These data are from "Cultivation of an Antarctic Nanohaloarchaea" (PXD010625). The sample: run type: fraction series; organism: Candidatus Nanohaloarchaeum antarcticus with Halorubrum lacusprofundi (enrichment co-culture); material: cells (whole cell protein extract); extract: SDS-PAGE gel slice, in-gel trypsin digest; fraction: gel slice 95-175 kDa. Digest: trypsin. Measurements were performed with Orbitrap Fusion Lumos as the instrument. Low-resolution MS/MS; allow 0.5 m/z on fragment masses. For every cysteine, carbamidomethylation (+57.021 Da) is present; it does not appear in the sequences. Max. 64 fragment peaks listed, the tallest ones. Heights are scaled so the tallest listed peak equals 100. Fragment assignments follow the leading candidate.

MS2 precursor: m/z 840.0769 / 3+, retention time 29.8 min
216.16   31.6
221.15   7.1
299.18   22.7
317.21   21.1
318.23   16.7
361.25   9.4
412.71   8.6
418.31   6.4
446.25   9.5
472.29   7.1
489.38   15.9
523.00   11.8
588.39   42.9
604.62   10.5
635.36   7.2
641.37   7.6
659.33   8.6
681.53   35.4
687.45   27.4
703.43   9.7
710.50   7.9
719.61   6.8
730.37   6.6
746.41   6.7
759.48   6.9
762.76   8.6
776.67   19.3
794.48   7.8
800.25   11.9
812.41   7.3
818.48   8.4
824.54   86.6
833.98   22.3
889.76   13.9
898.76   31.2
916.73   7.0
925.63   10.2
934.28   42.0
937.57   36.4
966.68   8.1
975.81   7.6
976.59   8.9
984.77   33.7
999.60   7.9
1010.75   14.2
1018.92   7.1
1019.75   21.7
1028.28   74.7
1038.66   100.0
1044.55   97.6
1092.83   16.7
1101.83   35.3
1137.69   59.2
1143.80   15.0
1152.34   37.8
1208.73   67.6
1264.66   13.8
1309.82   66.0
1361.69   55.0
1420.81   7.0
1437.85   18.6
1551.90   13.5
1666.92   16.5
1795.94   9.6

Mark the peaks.
361.25 [y3 +GER], 489.38 [y4 +Q], 588.39 [y5 +V], 687.45 [y6 +V], 824.54 [y7 +H], 412.71 [y7(2+)], 937.57 [y8 +I], 1038.66 [y9 +T], 1137.69 [y10 +V], 1208.73 [y11 +A], 1309.82 [y12 +T], 1437.85 [y13 +Q], 719.61 [y13(2+)], 1551.90 [y14 +N], 776.67 [y14(2+)], 1666.92 [y15 +D], 833.98 [y15(2+)], 1795.94 [y16 +E], 898.76 [y16(2+)], 934.28 [y17(2+) +A], 984.77 [y18(2+) +T], 1028.28 [y19(2+) +S], 1101.83 [y20(2+) +F], 1152.34 [y21(2+) +T], 216.16 [b2 +SQ], 317.21 [b3 +T], 916.73 [b17(2+)], 472.29 [y4-NH3], 1420.81 [y13-NH3], 710.50 [y13-H2O(2+)], 889.76 [y16-H2O(2+)], 1018.92 [y19-H2O(2+)], 1092.83 [y20-H2O(2+)], 299.18 [b3-H2O], 446.25 [b4-H2O], 635.36 [b6-NH3], 762.76 [y21-H2O(3+) or y21-NH3(3+)]

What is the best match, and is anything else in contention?
1. SQTFSTAEDNQTAVTIHVVQGER, firm, 99%